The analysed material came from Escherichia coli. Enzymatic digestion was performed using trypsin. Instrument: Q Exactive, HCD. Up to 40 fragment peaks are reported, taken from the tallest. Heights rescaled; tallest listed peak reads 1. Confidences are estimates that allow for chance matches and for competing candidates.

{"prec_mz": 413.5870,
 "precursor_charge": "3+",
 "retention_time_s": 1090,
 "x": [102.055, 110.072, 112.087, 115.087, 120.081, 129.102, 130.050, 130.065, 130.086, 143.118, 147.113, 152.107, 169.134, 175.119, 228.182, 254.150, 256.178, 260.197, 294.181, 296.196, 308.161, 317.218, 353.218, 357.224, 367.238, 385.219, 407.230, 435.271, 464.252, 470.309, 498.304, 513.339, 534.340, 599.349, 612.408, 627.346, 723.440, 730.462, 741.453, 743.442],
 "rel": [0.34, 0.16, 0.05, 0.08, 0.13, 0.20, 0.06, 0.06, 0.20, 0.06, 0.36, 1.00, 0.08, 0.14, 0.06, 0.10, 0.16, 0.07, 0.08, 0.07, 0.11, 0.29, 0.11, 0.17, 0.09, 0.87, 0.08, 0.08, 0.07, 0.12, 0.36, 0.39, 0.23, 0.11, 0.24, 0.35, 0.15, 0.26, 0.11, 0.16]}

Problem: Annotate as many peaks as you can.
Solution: 147.113 (y1+ +K) | 260.197 (y2+ +I) | 317.218 (y3+ +G) | 513.339 (y4+ +K(+68.03)) | 612.408 (y5+ +V) | 741.453 (y6+ +E) | 256.178 (b2+ +RV) | 385.219 (b3+ +E) | 498.304 (b4+ +I) | 627.346 (b5+ +E) | 129.102 (y1-H2O+) | 130.086 (y1-NH3+) | 723.440 (y6-H2O+) | 120.081 (b2-NH3++) | 228.182 (a2+) | 357.224 (a3+) | 470.309 (a4+) | 599.349 (a5+) | 254.150 (int K(+68.03)G) | 296.196 (int VK(+68.03)) | 353.218 (int VK(+68.03)G) | 102.055 (Imm-E) | 112.087 (Imm-R-NH3)

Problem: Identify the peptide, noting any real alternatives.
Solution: RVEIEVK(+68.03)GIK [very high]

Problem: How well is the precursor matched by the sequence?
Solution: Using the theoretical m/z of 413.5871, one obtains an error of -0.2 ppm.